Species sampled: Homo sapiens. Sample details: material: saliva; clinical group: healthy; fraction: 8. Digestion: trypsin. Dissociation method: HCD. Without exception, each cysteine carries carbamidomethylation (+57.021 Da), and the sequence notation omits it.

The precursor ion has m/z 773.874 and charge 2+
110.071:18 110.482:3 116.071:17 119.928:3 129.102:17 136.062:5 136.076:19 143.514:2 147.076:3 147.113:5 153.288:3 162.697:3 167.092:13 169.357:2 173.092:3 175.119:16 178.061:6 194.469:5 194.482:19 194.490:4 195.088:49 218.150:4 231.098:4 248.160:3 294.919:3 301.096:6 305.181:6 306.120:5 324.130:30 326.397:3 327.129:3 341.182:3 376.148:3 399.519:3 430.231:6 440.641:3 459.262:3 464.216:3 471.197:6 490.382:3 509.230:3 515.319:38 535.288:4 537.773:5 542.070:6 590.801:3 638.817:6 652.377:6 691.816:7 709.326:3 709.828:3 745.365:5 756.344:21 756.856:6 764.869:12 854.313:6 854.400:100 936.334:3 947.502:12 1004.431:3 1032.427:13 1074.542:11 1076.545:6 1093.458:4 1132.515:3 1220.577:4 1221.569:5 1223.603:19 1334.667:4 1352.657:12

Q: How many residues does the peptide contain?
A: The peptide has 14 residues.

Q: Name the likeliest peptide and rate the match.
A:
1. GHEFEGTHHPLGTK	99%

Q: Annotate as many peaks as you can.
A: 147.113 y1 +K; 248.160 y2 +T; 305.181 y3 +G; 515.319 y5 +PL; 652.377 y6 +H; 947.502 y9 +GTH; 1076.545 y10 +E; 1223.603 y11 +F; 1352.657 y12 +E; 745.365 y13++ +H; 195.088 b2 +GH; 324.130 b3 +E; 471.197 b4 +F; 1032.427 b9; 129.102 y1-H2O; 306.120 b3-H2O; 691.816 b13-H2O++; 167.092 a2; 1004.431 a9; 764.869 precursor-H2O++; 110.071 imm H

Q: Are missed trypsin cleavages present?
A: None were missed.

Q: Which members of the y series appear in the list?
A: y1, y2, y3, y5, y6, y9, y10, y11, y12 and y13.

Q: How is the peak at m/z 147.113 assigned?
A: The signal at m/z 147.113 is annotated y1: the last residue (K), charge 1+.